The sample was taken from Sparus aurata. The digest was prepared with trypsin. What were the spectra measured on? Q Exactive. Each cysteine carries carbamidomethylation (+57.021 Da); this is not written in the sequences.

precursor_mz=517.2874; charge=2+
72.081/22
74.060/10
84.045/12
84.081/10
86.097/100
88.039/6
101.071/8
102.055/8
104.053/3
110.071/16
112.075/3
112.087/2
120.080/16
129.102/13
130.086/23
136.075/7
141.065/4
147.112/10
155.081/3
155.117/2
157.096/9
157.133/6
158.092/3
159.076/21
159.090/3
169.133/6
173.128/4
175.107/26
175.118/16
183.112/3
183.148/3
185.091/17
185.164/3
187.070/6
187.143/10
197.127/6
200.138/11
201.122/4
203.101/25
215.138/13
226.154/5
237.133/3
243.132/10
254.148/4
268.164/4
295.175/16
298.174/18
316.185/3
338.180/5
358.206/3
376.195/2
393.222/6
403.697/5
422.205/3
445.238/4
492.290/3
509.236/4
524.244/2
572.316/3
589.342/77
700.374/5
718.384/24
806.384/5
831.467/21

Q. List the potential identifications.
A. {"TTIEPVAFR": "99%"}

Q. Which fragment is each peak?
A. y1 +R = 175.118, y3 +AF = 393.222, y4 +V = 492.290, y5 +P = 589.342, y5 2+ = 295.175, y6 +E = 718.384, y7 +I = 831.467, b2 +TT = 203.101, b3 +I = 316.185, y1-NH3 = 158.092, y3-NH3 = 376.195, y5-NH3 = 572.316, y6-H2O = 700.374, b2-H2O = 185.091, b3-H2O = 298.174, a1 = 74.060, a2 = 175.107, int PV-CO = 169.133, int TI-CO = 187.143, int PV = 197.127, int TI = 215.138, int IE = 243.132, int PVA = 268.164, Imm-V = 72.081, Imm-E-H2O = 84.045, Imm-L/I = 86.097, Imm-E = 102.055, Imm-R-NH3 = 112.087, Imm-F = 120.080

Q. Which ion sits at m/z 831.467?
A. Ion y7 is the peak at m/z 831.467: the last 7 residues (IEPVAFR), charge 1+.

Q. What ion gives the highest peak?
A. You are looking at Imm-L/I at m/z 86.097, which corresponds to the immonium ion of leucine or isoleucine.

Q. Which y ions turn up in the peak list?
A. y1, y3, y4, y5, y6 and y7.

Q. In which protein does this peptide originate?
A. Coronin (CORO7, A0A671Y994), residues 810 to 818.